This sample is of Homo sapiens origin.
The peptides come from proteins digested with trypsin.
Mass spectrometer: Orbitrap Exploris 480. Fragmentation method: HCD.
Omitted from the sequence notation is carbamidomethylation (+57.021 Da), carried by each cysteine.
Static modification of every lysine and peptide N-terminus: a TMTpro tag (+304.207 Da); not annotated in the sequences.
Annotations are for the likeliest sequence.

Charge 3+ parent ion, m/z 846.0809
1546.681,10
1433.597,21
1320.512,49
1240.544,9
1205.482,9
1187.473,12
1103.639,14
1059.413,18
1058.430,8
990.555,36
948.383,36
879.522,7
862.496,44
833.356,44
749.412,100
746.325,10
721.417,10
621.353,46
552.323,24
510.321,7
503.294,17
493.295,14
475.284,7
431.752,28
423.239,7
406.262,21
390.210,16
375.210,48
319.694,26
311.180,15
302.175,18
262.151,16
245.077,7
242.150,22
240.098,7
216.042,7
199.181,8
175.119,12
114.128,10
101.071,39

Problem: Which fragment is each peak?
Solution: 101.071 = immonium Q, 175.119 = y1+, 216.042 = immonium Y(ph), 242.150 = int(QL), 245.077 = int(DE), 262.151 = y2+, 390.210 = y3+, 406.262 = b1+, 475.284 = b2-H2O+, 493.295 = b2+, 503.294 = y4+, 621.353 = b3+, 721.417 = a4+, 746.325 = y5+, 749.412 = b4+, 833.356 = y6+, 862.496 = b5+, 948.383 = y7+, 990.555 = b6+, 1058.430 = y8-H2O+, 1059.413 = y8-NH3+, 1103.639 = b7+, 1187.473 = y9-H2O+, 1205.482 = y9+, 1320.512 = y10+, 1433.597 = y11+, 1546.681 = y12+

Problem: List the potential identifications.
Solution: TSQQLQLIDEQDSY[Phospho]IQSR (99%)

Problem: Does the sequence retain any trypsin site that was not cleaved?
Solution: Zero.

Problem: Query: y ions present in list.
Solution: y1, y2, y3, y4, y5, y6, y7, y9, y10, y11 and y12.